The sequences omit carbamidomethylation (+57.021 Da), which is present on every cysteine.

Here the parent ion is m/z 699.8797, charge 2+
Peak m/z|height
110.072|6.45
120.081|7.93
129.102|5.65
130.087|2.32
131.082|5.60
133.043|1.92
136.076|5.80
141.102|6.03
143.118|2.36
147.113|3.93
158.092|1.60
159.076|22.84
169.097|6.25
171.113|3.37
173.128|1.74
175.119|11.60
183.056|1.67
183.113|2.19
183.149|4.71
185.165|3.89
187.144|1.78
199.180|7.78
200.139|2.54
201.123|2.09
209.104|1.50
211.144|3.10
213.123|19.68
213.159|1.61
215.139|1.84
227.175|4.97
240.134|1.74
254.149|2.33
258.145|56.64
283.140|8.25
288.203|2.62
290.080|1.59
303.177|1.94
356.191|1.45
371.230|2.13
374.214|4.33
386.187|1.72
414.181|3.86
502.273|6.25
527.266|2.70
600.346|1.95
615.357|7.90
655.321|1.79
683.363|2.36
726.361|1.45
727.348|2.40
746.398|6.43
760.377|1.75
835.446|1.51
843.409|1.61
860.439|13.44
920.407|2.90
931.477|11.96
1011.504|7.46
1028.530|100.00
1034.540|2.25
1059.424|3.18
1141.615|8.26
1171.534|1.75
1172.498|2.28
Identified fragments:
175.119  y1 +R
303.177  y2 +Q
374.214  y3 +A
502.273  y4 +Q
615.357  y5 +L
746.398  y6 +M
860.439  y7 +N
931.477  y8 +A
1028.530  y9 +P
1141.615  y10 +L
159.076  b2 +SA
258.145  b3 +V
371.230  b4 +L
158.092  y1-NH3
843.409  y7-NH3
1011.504  y9-NH3
240.134  b3-H2O
131.082  a2
141.102  internal PA-CO
143.118  internal AV-CO
169.097  internal PA
171.113  internal AV
183.149  internal LP-CO
185.165  internal VL-CO
211.144  internal LP
213.159  internal VL
283.140  internal PAN
414.181  internal PANM
527.266  internal PANML
655.321  internal PANMLQ
ID: SAVLPANMLQAQR (confidence 99%)
Modified residues: none | Molecular formula: C59H103N19O18S | Calculated monoisotopic mass: 1397.7449 Da | Mass error: -0.1 ppm | Cleavages seen: 11 of 12 | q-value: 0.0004 | Neutral mass: 1397.745 Da

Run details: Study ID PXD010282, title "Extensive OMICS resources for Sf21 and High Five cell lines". Organisms in this study: Spodoptera frugiperda and Trichoplusia ni. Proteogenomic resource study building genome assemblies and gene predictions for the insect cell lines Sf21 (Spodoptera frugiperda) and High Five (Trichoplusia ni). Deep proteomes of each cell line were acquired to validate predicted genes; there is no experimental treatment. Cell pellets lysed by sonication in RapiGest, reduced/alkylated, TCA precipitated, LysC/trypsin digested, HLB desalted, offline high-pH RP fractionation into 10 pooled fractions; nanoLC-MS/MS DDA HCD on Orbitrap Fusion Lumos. Sample conditions: strain: Sf21; material: cells; extract: tryptic peptides, high pH reversed-phase prefractionated; method: MaxQuant Andromeda peak list, HCD FTMS. Proteins were digested with trypsin. Peaks come from MaxQuant's processed lists, in which most multiply charged fragments are given as 1+.